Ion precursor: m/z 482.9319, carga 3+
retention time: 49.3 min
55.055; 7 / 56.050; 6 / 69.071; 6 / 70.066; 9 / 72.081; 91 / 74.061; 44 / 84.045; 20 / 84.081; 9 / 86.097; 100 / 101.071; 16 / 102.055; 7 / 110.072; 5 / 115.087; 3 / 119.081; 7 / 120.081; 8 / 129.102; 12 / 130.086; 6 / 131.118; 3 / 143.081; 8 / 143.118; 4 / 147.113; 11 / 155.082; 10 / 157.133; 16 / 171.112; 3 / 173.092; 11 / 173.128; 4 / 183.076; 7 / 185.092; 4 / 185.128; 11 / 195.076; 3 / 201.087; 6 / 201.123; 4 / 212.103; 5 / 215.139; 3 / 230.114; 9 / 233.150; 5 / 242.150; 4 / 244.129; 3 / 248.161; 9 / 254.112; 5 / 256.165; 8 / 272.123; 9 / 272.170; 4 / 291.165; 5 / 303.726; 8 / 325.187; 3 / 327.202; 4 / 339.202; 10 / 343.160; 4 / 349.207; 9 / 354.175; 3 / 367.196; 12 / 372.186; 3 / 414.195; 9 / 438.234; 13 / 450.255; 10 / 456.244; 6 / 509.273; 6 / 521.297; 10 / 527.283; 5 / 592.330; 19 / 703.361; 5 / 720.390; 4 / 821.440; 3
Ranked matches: {"EAAIAAVTQAATTTK": "very strong, 99%"}
Modifications: none; Theoretical neutral mass: 1445.7726 Da; Precursor error: +0.9 ppm; Backbone bonds with an ion: 12 of 14; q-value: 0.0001; Organism: Fructobacillus tropaeoli; Residues whose order the peaks leave open: E1-A2, I4-A5
Peak assignments: 72.081 imm V; 74.061 y(1)++; 84.045 imm E-H2O; 84.081 imm K-NH3; 86.097 imm L/I; 101.071 imm Q; 102.055 a(1)+; 115.087 internal AA-CO; 129.102 y(1)-H2O+; 130.086 y(1)-NH3+; 143.081 internal AA; 143.118 internal AV-CO; 147.113 y(1)+; 157.133 internal AI-CO; 171.112 internal AV; 173.092 a(2)+; 173.128 internal VT-CO; 183.076 b(2)-H2O+; 185.128 internal AI; 201.087 b(2)+; 201.123 internal VT; 212.103 internal TQ-H2O; 230.114 internal TQ; 242.150 internal AAV; 244.129 a(3)+; 248.161 y(2)+; 254.112 b(3)-H2O+; 256.165 internal AAI; 272.123 b(3)+; 327.202 internal AAIA; 349.207 y(3)+; 367.196 b(4)-H2O+; 372.186 internal TQAA; 438.234 b(5)-H2O+; 450.255 y(4)+; 456.244 b(5)+; 509.273 b(6)-H2O+; 521.297 y(5)+; 527.283 b(6)+; 592.330 y(6)+; 703.361 y(7)-NH3+; 720.390 y(7)+; 821.440 y(8)+

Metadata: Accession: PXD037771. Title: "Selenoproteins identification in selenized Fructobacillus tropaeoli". This sample is of Fructobacillus tropaeoli origin. Experimental condition: strain: CRL 2034; material: cell-free extract; medium: MRSf; time: 24 h growth; extract: size-exclusion chromatography selenium peak fraction, trypsin digest. Proteins were digested with trypsin. MS/MS on Q Exactive HF, fragmentation by HCD.